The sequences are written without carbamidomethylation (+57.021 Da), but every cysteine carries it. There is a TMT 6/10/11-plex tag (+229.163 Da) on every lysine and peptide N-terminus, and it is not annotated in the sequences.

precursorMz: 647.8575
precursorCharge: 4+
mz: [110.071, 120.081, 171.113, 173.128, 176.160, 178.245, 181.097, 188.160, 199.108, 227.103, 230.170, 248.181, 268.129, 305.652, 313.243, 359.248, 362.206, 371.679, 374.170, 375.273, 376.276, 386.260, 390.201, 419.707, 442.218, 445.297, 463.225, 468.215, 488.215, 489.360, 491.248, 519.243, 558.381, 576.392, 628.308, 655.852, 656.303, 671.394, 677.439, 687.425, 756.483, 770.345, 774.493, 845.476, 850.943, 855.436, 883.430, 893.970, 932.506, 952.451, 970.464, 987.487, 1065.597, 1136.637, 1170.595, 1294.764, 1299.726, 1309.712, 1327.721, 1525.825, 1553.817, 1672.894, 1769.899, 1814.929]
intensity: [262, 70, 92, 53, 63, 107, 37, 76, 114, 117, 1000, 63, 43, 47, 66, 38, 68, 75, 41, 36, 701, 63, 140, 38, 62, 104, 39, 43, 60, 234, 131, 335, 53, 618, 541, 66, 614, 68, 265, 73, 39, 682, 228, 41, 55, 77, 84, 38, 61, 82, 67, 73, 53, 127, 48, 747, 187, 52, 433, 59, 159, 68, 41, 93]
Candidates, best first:
1. CEHNLSKPEFNPTSIK | 99%
PTMs: only the fixed ones | Theoretical neutral mass: 2587.4037 Da | Bond coverage: 14 of 15 | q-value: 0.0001 | Source protein: Dynactin subunit 4 (DCTN4, Q9UJW0) | Position in protein: 280-295 | Protein's organism: Homo sapiens | Measured neutral mass: 2587.401 Da
Annotation:
230.170 → cleaved tag
376.276 → y_1
770.345 → b_4
576.392 → y_3
656.303 → b_3
628.308 → a_3
1327.721 → b_7
519.243 → b_2
677.439 → y_4
110.071 → H immonium
489.360 → y_2
774.493 → y_5
1299.726 → a_7
1553.817 → b_9
390.201 → b_1
491.248 → a_2
227.103 → int PE
199.108 → int PT
445.297 → int SK
1814.929 → b_11
171.113 → int PT-CO
883.430 → b_5
952.451 → b_6-H2O
855.436 → a_5
120.081 → F immonium
671.394 → int SKPE
362.206 → a_1
970.464 → b_6
655.852 → b_7-NH3++
442.218 → b_5++
488.215 → int PEFN
1525.825 → a_9
850.943 → b_10++
558.381 → y_3-H2O
1309.712 → b_7-H2O
374.170 → int PEF
756.483 → y_5-H2O
359.248 → y_1-NH3
181.097 → int PT-H2O

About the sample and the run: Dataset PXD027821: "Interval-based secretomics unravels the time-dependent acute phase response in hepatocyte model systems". This sample is of Homo sapiens origin. Enzyme: trypsin. The instrument used was Q Exactive.